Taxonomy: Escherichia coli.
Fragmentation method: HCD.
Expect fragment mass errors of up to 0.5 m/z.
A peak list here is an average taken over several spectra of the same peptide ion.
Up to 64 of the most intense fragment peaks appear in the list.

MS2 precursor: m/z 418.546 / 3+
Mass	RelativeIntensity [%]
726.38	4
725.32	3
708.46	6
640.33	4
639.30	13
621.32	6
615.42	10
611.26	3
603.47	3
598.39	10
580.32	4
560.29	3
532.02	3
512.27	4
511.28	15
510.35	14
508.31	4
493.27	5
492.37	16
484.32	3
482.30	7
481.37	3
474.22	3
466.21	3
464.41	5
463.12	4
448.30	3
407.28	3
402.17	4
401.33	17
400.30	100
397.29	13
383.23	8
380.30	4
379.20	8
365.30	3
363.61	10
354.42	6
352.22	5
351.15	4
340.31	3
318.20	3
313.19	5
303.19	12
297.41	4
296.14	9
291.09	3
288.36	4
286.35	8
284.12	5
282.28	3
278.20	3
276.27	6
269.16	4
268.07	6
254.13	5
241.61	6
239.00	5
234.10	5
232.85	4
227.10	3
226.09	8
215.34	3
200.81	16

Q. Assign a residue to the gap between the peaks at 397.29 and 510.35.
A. The two peaks differ by 113.06; this matches leucine or isoleucine (L/I), residue mass 113.08.

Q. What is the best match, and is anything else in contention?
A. {"GTHTLESQPQR": "confident"}

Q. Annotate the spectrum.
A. 303.19: y2 +QR; 400.30: y3 +P; 200.81: y3^2; 615.42: y5 +SQ; 296.14: b3 +GTH; 397.29: b4 +T; 510.35: b5 +L; 639.30: b6 +E; 383.23: y3-17; 511.28: y4-17; 598.39: y5-17; 278.20: b3-18; 379.20: b4-18; 492.37: b5-18; 363.61: b7^2 or y6-18^2; 401.33: y3 M+1; 493.27: b5-18 M+1; 512.27: y4-17 M+1; 640.33: b6 M+1

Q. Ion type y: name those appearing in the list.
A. y2, y3 and y5.